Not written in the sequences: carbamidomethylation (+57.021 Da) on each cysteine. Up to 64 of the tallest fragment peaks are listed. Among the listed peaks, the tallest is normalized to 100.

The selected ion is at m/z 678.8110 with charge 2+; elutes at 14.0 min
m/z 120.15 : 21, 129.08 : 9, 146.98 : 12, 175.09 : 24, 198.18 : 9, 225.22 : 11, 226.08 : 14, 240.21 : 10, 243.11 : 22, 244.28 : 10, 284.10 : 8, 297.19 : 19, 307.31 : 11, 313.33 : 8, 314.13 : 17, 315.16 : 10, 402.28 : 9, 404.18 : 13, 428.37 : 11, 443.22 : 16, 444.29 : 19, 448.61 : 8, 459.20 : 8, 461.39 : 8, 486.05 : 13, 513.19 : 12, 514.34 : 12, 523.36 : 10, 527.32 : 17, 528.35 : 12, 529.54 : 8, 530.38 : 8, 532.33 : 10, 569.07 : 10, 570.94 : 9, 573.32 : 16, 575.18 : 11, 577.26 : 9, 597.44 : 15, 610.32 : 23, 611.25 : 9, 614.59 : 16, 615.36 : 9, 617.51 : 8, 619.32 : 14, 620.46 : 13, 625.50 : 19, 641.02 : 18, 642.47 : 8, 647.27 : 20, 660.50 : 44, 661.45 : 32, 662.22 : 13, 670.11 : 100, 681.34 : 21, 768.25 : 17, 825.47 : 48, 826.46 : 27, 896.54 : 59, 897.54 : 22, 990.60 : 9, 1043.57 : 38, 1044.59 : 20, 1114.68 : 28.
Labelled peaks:
120.15	imm F
175.09	y_1
225.22	b_2-H2O
226.08	b_2-NH3
243.11	b_2
297.19	b_3-NH3
314.13	b_3
443.22	b_4-H2O
444.29	b_4-NH3
461.39	b_4
523.36	y_5
532.33	b_5
610.32	y_6
611.25	y_6 isotope
670.11	precursor-H2O++
681.34	y_7
768.25	y_8
825.47	y_9
826.46	y_9 isotope
896.54	y_10
897.54	y_10 isotope
990.60	b_11-H2O
1043.57	y_11
1044.59	y_11 isotope
1114.68	y_12
Likeliest peptide: QNAFAGSASSSSSR
Reliability: 99%
Alternative assignments: none in contention
Mods: none
Molecular formula: C53H85N19O23
Theoretical neutral mass: 1355.6066 Da
Mass error: +0.6 ppm
Matched intensity: 55%
Bond coverage: 9 of 13
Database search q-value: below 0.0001
Protein: Uncharacterized protein (TGME49_230940, S8F2W9)
Position in protein: 26-39
Observed mass: 1355.607 Da
Residues the ladder does not order: Q1-N2

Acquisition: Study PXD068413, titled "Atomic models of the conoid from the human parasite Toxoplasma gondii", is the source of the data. Organism: Toxoplasma gondii. Proteolysis: trypsin. Data acquired on Orbitrap Eclipse. Fragment tolerance: 0.5 m/z.